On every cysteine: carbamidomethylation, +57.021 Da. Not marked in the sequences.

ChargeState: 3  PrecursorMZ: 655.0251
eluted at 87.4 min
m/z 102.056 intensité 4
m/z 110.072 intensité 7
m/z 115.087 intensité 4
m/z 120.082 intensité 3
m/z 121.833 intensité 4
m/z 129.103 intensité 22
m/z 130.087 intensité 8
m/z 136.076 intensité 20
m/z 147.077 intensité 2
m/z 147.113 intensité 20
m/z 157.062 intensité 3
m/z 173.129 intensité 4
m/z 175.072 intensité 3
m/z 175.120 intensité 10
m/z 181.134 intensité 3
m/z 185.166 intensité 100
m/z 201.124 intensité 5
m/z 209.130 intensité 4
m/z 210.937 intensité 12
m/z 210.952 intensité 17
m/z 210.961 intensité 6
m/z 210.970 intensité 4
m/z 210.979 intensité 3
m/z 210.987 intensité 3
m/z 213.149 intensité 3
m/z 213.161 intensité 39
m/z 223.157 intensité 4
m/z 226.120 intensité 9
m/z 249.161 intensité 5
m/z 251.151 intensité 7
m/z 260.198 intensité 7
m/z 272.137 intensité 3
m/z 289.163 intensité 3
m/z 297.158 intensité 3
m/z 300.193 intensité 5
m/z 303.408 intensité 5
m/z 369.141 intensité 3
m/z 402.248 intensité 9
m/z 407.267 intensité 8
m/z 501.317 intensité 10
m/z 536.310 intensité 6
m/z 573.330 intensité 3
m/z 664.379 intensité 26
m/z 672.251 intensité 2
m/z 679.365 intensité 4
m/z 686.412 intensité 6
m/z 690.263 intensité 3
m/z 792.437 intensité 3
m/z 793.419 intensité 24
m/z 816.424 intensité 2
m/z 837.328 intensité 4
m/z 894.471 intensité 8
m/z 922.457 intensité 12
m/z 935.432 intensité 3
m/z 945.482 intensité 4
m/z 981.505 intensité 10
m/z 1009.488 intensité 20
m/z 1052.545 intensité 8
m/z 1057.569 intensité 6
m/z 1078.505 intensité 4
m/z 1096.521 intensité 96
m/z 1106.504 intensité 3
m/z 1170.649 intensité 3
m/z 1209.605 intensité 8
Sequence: IKELTTPQASTEYVINR (almost certain, 99%)
PTMs: none
Calculated monoisotopic mass: 1962.0422 Da
Precursor mass error: +5.7 ppm
Share of listed intensity explained: 22%
Bond coverage: 10 of 16
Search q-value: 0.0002
From protein: Large ribosomal subunit protein uL18m (mRpL18, Q9XY36)
Measured neutral mass: 1962.053 Da
Stretches of unproven order: I1-T6, P7-Q8
Ion assignments: 102.056 (Imm-E) | 136.076 (Imm-Y) | 175.120 (y1) | 272.137 (y2-NH3) | 289.163 (y2) | 297.158 (internal-PQA) | 402.248 (y3) | 501.317 (y4) | 664.379 (y5) | 686.412 (b6) | 793.419 (y6) | 894.471 (y7) | 981.505 (y8) | 1052.545 (y9) | 1170.649 (b11)

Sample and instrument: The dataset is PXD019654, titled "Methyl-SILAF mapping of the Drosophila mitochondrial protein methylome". In terms of species, the sample is from Drosophila melanogaster. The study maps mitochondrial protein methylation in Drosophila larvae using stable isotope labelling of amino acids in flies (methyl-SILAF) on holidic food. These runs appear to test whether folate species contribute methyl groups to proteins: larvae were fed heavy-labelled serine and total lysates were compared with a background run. The proteins were cleaved with trypsin. These are HCD spectra.